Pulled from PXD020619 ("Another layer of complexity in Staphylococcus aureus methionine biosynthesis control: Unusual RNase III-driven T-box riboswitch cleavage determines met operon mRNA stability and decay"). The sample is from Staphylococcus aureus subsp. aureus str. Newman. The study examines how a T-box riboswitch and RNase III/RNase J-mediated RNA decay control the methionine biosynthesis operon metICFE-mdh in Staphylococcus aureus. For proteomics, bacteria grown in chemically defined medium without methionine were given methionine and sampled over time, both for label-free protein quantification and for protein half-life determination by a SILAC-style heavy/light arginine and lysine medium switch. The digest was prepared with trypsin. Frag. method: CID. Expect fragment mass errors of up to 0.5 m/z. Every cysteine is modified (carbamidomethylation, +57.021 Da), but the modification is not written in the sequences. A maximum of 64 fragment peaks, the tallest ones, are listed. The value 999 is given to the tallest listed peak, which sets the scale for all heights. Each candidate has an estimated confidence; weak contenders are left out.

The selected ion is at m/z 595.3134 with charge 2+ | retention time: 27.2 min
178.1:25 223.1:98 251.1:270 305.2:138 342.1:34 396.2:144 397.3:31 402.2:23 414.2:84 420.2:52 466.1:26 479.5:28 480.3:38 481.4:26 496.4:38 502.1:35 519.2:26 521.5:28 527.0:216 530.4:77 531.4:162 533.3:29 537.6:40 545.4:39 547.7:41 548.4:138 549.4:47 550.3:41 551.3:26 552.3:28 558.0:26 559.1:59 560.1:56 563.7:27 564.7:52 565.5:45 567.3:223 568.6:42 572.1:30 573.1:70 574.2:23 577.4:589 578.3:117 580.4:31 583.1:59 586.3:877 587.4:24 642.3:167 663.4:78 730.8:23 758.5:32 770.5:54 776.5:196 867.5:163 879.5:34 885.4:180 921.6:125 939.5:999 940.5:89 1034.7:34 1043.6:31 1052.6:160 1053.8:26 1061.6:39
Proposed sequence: HLYLDKDTGK [99%]
PTMs: none
Formula: C53H84N14O17
Calculated mass: 1188.6139 Da
Precursor error: -1.4 ppm
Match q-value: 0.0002
Source protein: Beta-ketoacyl-[acyl-carrier-protein] synthase III (fabH, A6QFJ3)
Species: Staphylococcus aureus
Measured neutral mass: 1188.612 Da
Ions assigned:
939.5 → y8
586.3 → prec-H2O++
251.1 → b2
527.0 → y9++
776.5 → y7
885.4 → b7
642.3 → b5
867.5 → b7-H2O
531.4 → y5-NH3
1052.6 → y9
396.2 → b3-H2O
305.2 → y3
548.4 → y5
921.6 → y8-H2O
223.1 → a2
940.5 → y8 iso1
414.2 → b3
663.4 → y6
530.4 → y5-H2O
770.5 → b6
420.2 → y4
549.4 → y5 iso1
758.5 → y7-H2O
1043.6 → b9
397.3 → b3-H2O iso1
1053.8 → y9 iso1
402.2 → y4-H2O